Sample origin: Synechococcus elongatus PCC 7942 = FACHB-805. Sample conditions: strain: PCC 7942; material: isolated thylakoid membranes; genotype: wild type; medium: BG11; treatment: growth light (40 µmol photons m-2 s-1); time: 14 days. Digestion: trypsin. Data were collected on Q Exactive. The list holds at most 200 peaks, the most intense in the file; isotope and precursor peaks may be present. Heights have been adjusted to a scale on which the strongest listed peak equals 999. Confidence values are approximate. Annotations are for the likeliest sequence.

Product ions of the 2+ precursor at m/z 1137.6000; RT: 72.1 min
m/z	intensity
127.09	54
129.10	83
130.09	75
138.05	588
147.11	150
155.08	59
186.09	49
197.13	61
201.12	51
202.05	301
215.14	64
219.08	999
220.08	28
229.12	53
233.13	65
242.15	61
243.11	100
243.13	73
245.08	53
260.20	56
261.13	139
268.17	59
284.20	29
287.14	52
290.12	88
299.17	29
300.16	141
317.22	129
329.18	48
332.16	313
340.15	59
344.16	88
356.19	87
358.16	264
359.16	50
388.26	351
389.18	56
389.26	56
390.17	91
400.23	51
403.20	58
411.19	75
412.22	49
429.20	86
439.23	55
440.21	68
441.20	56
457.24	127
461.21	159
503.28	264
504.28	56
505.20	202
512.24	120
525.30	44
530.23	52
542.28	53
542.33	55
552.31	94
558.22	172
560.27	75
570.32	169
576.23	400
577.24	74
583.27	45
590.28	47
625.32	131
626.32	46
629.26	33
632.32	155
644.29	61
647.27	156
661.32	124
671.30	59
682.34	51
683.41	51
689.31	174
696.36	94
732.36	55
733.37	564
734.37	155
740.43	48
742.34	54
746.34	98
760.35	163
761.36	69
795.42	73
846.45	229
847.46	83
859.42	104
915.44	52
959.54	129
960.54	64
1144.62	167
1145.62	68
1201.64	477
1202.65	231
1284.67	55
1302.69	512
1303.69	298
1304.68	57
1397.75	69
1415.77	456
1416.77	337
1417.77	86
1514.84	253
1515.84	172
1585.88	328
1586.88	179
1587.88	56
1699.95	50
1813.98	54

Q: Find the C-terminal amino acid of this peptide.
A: K, that is, lysine.

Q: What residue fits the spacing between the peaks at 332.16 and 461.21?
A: The residue matching the gap of 129.05 is glutamate (E), residue mass 129.04.

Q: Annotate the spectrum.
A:
y1	147.11
y2	260.20
y3	317.22
y4	388.26
y5	503.28
y6	632.32
y7	733.37
y8	846.45
y9	959.54
y11	1144.62
y12	1201.64
y13	1302.69
y14	1415.77
y15	1514.84
y16	1585.88
y18	1813.98
b2	219.08
b3	332.16
b4	461.21
b5	576.23
b6	689.31
b7	760.35
b8	859.42
y1-H2O	129.10
y1-NH3	130.09
y13-H2O	1284.67
y14-H2O	1397.75
b2-CH4SO	155.08
b3-CH4SO	268.17
b5-CH4SO	512.24
b5-H2O	558.22
b6-CH4SO	625.32
b6-H2O	671.30
b7-CH4SO	696.36
b7-H2O	742.34
b8-CH4SO	795.42
a6	661.32
a7	732.36
internal-GQ	186.09
internal-LT-H2O	197.13
internal-DI-CO	201.12
internal-LT	215.14
internal-DI	229.12
internal-M[+15.9949]L-CO	233.13
internal-QL	242.15
internal-GGQ	243.11
internal-LE	243.13
internal-ED	245.08
internal-M[+15.9949]L	261.13
internal-IAV	284.20
internal-GQL	299.17
internal-DIA	300.16
internal-LTGG	329.18
internal-LED-H2O	340.15
internal-TGGQ	344.16
internal-GGQL	356.19
internal-LED	358.16
internal-M[+15.9949]LE	390.17
internal-EDIA	429.20
internal-M[+15.9949]LED	505.20
b2 M+1	220.08
internal-LED M+1	359.16
y4 M+1	389.26
y5 M+1	504.28
b5 M+1	577.24
b6-CH4SO M+1	626.32
y7 M+1	734.37
b7 M+1	761.36
y8 M+1	847.46
y9 M+1	960.54
y11 M+1	1145.62
y12 M+1	1202.65
y13 M+1	1303.69
y14 M+1	1416.77
y15 M+1	1515.84
y16 M+1	1586.88
y16 M+2	1587.88

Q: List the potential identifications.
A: {"AM[+15.9949]LEDIAVLTGGQLITEDAGLK": "99%"}

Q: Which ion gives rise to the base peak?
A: m/z 219.08 = b2; the first 2 residues (AM), charge 1+.

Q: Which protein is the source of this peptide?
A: Chaperonin GroEL (groEL, P22879), residues 286 to 307; the same sequence is also encoded elsewhere (other genes: 1).